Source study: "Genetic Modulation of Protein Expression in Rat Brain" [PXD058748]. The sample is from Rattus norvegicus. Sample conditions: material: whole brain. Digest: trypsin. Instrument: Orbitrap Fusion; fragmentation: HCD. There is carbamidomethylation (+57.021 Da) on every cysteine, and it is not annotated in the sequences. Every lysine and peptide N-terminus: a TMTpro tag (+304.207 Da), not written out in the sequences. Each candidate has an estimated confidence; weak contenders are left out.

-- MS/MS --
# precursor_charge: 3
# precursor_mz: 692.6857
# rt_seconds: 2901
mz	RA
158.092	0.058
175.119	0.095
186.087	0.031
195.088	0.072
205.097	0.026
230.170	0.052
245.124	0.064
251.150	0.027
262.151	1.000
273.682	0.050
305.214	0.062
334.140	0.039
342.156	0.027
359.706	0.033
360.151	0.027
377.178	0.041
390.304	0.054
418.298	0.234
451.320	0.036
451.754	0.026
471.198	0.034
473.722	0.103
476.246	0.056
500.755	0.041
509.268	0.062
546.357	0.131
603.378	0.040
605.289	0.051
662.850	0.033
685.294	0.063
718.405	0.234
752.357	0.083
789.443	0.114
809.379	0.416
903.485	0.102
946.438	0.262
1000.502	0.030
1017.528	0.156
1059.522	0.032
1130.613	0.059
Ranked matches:
* LQGDANNLHGFEVDSR (near certain, 99%)
PTMs: only the fixed ones
Error: -0.2 ppm
Explained intensity: 91%
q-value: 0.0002
Protein match: DNA-directed RNA polymerases I, II, and III subunit RPABC3 (Polr2h, A6JS83)
Protein positions: 125-140
Observed mass: 2075.035 Da
What each peak is:
158.092	y_1-NH3
175.119	y_1
186.087	internal QG
195.088	internal HG
205.097	internal GF
245.124	y_2-NH3
251.150	internal LH
262.151	y_2
305.214	whole tag
334.140	internal GFE
342.156	internal HGF
360.151	y_3-NH3
377.178	y_3
390.304	a_1
418.298	b_1
471.198	internal HGFE
473.722	y_8++
476.246	y_4
546.357	b_2
603.378	b_3
605.289	y_5
662.850	b_10++
718.405	b_4
752.357	y_6
789.443	b_5
809.379	y_7
903.485	b_6
946.438	y_8
1000.502	b_7-NH3
1017.528	b_7
1059.522	y_9
1130.613	b_8